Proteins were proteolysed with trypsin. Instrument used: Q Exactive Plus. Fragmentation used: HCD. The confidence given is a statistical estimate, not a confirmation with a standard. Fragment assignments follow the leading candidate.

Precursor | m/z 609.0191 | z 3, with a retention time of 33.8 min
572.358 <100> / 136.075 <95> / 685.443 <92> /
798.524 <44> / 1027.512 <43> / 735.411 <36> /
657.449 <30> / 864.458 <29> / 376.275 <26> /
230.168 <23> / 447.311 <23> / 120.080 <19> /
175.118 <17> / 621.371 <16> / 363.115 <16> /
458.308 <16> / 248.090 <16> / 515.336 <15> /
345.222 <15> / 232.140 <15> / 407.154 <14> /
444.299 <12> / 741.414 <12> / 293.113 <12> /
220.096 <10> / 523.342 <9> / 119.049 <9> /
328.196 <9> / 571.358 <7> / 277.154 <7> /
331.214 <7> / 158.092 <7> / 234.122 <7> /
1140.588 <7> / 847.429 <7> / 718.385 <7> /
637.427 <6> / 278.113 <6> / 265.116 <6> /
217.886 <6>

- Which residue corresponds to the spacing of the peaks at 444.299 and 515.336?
  The residue mass of alanine (A) is 71.037, which matches the gap of 71.037.

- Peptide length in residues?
  A total of 14 residues.

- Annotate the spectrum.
  136.075 (imm. Y) | 158.092 (y1-NH3) | 175.118 (y1) | 230.168 (tag ion) | 232.140 (y2) | 265.116 (internal-YE-CO) | 277.154 (internal-IY) | 278.113 (internal-NY) | 293.113 (internal-YE) | 328.196 (y3-NH3) | 331.214 (b1) | 345.222 (y3) | 407.154 (internal-YEN) | 444.299 (b2) | 458.308 (y4) | 515.336 (b3) | 572.358 (b4) | 621.371 (y5) | 657.449 (a5) | 685.443 (b5) | 718.385 (y6-NH3) | 735.411 (y6) | 798.524 (b6) | 847.429 (y7-NH3) | 864.458 (y7) | 1027.512 (y8) | 1140.588 (y9)

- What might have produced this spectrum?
  (+229.16)-TIAGIIYENYLLGR - 0.99

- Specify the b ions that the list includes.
  b1, b2, b3, b4, b5 and b6.

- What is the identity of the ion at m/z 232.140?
  The peak at m/z 232.140 belongs to y2, i.e. the last 2 residues (GR), charge 1+.